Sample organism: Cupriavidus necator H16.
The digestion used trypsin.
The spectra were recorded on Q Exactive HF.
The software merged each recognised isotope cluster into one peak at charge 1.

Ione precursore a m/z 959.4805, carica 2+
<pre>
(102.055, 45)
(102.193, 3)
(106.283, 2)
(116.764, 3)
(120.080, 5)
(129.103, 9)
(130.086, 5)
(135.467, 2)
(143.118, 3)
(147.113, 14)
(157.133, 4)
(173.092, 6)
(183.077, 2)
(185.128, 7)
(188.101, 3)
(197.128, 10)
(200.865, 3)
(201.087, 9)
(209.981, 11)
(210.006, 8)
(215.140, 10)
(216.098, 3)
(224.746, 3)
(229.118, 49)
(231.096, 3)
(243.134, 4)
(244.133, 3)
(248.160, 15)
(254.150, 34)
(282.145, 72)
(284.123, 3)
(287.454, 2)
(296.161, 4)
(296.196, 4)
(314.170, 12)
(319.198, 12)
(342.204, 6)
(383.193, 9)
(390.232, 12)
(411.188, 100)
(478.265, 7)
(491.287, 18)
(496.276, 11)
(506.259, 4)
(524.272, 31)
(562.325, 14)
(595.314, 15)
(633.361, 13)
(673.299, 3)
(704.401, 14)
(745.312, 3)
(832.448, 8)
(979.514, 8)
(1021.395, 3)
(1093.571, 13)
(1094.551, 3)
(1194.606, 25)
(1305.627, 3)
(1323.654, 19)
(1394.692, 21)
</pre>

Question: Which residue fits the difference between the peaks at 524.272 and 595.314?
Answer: The residue mass of alanine (A) is 71.037, which matches the gap of 71.042.

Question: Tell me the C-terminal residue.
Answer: The residue is lysine (K).

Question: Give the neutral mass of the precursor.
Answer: Subtract 1.00728 from the m/z and multiply the result by 2: 1916.946 Da.

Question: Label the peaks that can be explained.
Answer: 147.11 y1 | 248.16 y2 | 319.20 y3 | 390.23 y4 | 491.29 y5 | 562.33 y6 | 633.36 y7 | 704.40 y8 | 832.45 y9 | 979.51 y10 | 1093.57 y11 | 1194.61 y12 | 1323.65 y13 | 1394.69 y14 | 183.08 b2 | 282.15 b3 | 411.19 b4 | 524.27 b5 | 595.31 b6 | 129.10 y1-H2O | 130.09 y1-NH3 | 1305.63 y13-H2O | 506.26 b5-H2O | 254.15 a3 | 383.19 a4 | 496.28 a5 | 157.13 int. IA-CO | 173.09 int. AT | 185.13 int. IA | 188.10 int. TN-CO | 201.09 int. AE | 215.14 int. EI-CO | 216.10 int. TN | 229.12 int. VE | 231.10 int. ET | 243.13 int. EI | 296.16 int. EIA-H2O | 314.17 int. EIA | 342.20 int. VEI | 102.06 imm(E) | 120.08 imm(F)

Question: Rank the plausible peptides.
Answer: {"(-17.03)-QAVEIAETNFQAAATAATK": 0.99}

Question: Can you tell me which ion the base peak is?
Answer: The ion b4 gives the peak at m/z 411.188; it corresponds to the first 4 residues (QAVE), charge 1+.